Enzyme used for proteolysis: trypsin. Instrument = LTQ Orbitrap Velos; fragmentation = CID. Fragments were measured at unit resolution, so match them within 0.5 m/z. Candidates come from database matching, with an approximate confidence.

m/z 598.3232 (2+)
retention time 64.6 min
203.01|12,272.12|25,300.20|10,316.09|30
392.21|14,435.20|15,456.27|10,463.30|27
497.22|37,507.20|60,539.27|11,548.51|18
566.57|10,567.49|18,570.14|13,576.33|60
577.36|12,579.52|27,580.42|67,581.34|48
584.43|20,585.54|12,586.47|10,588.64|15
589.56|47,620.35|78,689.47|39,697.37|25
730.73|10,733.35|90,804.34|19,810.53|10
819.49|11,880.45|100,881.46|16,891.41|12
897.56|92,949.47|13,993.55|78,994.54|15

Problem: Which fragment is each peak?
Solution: y4 392.21, y5 507.20, y6 620.35, y7 733.35, y8 880.45, y9 993.55, y9++ 497.22, b2 203.01, b3 316.09, b4 463.30, b5 576.33, b6 689.47, b7 804.34, b8 891.41, a4 435.20, precursor-H2O++ 589.56, b5 isotope 577.36, y8 isotope 881.46, y9 isotope 994.54

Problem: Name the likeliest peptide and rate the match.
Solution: AMLFLLDSSAK (prob. 99%)

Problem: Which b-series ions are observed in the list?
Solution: b2, b3, b4, b5, b6, b7 and b8.

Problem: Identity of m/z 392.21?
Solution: mz=392.21; ion=y4; description=the last 4 residues (SSAK), charge 1+